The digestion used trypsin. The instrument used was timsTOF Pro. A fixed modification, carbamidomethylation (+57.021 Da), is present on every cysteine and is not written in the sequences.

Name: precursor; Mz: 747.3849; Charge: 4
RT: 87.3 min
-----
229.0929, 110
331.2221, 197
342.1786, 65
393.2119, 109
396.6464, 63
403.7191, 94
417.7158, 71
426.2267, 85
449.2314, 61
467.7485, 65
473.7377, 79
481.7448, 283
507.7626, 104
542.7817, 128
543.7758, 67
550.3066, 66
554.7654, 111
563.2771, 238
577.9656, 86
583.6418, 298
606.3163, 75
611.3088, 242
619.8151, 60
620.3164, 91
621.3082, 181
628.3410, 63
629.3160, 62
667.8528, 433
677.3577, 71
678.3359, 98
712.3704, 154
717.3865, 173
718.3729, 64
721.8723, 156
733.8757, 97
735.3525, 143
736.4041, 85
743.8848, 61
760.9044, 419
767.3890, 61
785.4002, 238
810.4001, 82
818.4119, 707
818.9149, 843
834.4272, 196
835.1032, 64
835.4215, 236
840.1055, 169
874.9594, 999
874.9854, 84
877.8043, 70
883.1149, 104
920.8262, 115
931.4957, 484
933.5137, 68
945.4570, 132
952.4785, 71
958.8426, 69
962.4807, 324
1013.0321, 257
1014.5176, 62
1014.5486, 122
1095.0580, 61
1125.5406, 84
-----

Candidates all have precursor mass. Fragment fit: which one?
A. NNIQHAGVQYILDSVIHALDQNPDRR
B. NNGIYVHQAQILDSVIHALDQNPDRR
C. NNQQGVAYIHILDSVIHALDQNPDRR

Answer: A

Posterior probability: 99%
Fragment assignments:
331.2221: y(2)
785.4002: y(6)
393.2119: y(6)++
542.7817: y(9)++
611.3088: y(10)++
667.8528: y(11)++
717.3865: y(12)++
760.9044: y(13)++
818.4119: y(14)++
874.9594: y(15)++
583.6418: y(15)+++
931.4957: y(16)++
1013.0321: y(17)++
718.3729: y(18)+++
229.0929: b(2)
342.1786: b(3)
678.3359: b(6)
735.3525: b(7)
834.4272: b(8)
417.7158: b(8)++
962.4807: b(9)
481.7448: b(9)++
1125.5406: b(10)
563.2771: b(10)++
619.8151: b(11)++
733.8757: b(13)++
767.3890: y(6)-H2O
945.4570: b(9)-NH3
554.7654: b(10)-NH3++
620.3164: b(11)++ isotope
818.9149: y(14)++ isotope